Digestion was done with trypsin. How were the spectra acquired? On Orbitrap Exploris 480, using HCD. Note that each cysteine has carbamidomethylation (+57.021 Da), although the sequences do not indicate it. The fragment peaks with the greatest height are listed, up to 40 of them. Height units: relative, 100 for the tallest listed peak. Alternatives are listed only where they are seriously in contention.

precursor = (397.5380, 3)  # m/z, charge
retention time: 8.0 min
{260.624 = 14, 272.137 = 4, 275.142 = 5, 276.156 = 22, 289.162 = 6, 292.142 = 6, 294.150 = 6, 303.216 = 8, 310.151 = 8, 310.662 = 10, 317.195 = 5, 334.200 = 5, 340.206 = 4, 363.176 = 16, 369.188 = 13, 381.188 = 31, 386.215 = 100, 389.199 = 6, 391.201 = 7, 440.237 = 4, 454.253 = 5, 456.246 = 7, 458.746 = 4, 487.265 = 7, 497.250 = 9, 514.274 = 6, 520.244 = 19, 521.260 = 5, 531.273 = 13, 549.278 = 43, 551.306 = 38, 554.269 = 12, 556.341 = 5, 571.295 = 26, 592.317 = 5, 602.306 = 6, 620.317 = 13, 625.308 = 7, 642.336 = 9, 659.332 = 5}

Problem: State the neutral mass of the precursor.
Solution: It comes to 1189.592 Da, via (m/z − 1.00728) × 3.

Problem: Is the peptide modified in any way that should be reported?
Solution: No, there is none to report.

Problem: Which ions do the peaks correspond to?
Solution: 289.162 = y2 +NR, 386.215 = y3 +P, 514.274 = y4 +Q, 571.295 = y5 +G, 642.336 = y6 +A, 310.151 = b3 +AHT, 381.188 = b4 +A, 549.278 = b6 +PA, 275.142 = b6++, 620.317 = b7 +A, 310.662 = b7++, 272.137 = y2-NH3, 369.188 = y3-NH3, 497.250 = y4-NH3, 554.269 = y5-NH3, 625.308 = y6-NH3, 292.142 = b3-H2O, 363.176 = b4-H2O, 531.273 = b6-H2O, 602.306 = b7-H2O, 659.332 = b8-H2O, 592.317 = a7

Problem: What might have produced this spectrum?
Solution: AHTAPAAGQPNR
Match confidence: firm

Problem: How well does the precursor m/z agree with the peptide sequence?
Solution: Theoretical m/z 397.5390; mass error -2.6 ppm.